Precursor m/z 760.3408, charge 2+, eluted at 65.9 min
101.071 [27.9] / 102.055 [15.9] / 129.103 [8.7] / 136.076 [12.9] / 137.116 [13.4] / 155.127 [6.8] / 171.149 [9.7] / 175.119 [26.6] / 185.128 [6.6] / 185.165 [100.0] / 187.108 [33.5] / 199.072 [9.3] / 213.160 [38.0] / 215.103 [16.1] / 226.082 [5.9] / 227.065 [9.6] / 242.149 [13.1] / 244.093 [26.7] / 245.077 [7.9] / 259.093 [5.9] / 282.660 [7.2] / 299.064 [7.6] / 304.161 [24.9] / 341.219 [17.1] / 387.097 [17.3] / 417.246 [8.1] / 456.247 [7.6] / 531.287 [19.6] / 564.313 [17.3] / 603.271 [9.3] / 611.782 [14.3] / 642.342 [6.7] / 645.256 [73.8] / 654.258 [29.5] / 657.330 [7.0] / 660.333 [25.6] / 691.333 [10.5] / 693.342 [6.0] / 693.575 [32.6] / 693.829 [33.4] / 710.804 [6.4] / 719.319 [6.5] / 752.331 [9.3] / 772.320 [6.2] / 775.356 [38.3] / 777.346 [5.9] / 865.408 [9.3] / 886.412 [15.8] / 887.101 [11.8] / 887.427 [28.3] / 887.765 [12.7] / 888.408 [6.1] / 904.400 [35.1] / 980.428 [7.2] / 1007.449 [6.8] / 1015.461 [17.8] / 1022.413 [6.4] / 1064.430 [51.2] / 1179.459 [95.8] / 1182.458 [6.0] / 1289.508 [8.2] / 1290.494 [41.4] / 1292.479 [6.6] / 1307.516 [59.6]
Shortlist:
* VIQDC(cam)EDENIQ(deam)R, 0.99
Mods: carbamidomethylation on C5 and deamidation on Q11; Molecular formula: C60H98N18O26S; Calculated mass: 1518.6620 Da; Share of listed intensity explained: 64%; From protein: Integrin alpha-1 (ITGA1, P56199); Position in protein: 293-304; Taxon: Homo sapiens; Observed mass: 1518.667 Da
Annotation:
a2	185.165
y9	1179.459
y10-H2O 2+	645.256
y10	1307.516
y8	1064.430
y10-NH3	1290.494
y6	775.356
b2	213.160
y7	904.400
y10 2+	654.258
Q immonium	101.071
QD internal	244.093
y1	175.119
y5	660.333
y2	304.161
y4	531.287
b3	341.219
E immonium	102.055
IQ internal	242.149
ED-H2O internal	227.065
y10-H2O	1289.508
y3	417.246
ED internal	245.077
b4	456.247
y11 2+	710.804

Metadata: The sample material stems from Homo sapiens. Conditions of this sample: material: prostate tissue, FFPE radical prostatectomy; extract: whole cell protein extract, FASP digest; method: super-SILAC spike-in, SAX fractionation, Q Exactive. Peptides were generated by digestion with trypsin. MS2 fragmentation method: HCD.